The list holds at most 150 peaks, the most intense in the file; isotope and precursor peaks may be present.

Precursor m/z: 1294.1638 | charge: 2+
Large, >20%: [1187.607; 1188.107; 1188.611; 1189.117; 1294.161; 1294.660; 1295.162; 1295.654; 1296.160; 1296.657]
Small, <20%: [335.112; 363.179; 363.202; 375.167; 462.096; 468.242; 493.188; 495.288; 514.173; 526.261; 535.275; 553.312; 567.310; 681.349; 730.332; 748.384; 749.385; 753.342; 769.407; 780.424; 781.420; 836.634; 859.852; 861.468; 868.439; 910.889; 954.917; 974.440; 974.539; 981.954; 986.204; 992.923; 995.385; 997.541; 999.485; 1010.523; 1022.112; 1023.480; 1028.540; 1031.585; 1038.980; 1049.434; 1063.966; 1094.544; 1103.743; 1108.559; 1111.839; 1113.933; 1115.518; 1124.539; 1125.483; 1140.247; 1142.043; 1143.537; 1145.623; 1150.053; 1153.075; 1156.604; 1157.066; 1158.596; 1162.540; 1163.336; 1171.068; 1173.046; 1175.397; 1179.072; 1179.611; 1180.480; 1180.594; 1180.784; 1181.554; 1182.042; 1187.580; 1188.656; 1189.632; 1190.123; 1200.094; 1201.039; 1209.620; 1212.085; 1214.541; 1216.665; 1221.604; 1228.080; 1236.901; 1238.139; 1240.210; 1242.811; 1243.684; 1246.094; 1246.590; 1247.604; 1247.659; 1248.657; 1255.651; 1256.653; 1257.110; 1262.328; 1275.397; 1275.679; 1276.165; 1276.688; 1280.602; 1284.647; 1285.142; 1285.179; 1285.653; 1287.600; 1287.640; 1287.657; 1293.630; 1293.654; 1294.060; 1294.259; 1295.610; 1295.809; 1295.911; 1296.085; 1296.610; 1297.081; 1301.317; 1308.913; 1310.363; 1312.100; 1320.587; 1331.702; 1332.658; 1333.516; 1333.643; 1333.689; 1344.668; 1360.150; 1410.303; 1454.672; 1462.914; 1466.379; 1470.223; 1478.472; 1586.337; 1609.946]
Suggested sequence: [Carbamidomethyl]-GVPQIEVTFDIDANGILNVTATDK
Estimated confidence: weak
Could also be: none
Annotation:
535.275 → y5
681.349 → b6
748.384 → y7
780.424 → b7
861.468 → y8
974.539 → y9
1010.523 → b9-H2O
1028.540 → b9
1031.585 → y10
1145.623 → y11
1187.607 → y22²⁺
1188.107 → y22²⁺ isotope
1188.611 → y22²⁺ 2nd isotope
1189.117 → y22²⁺ 3rd isotope
1216.665 → y12
1256.653 → b11
1285.179 → p-H2O²⁺
1285.653 → p-NH3²⁺
1294.161 → p²⁺
1294.660 → p²⁺ isotope
1295.162 → p²⁺ 2nd isotope
1295.654 → p²⁺ 3rd isotope
1331.702 → y13

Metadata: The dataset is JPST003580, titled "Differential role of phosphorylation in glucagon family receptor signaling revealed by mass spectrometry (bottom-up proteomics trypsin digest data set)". The sample is from Homo sapiens. Experimental condition: strain: FreeStyle 293-F; material: cells; treatment: vehicle (DMSO); time: 10 min. The proteins had been digested by trypsin.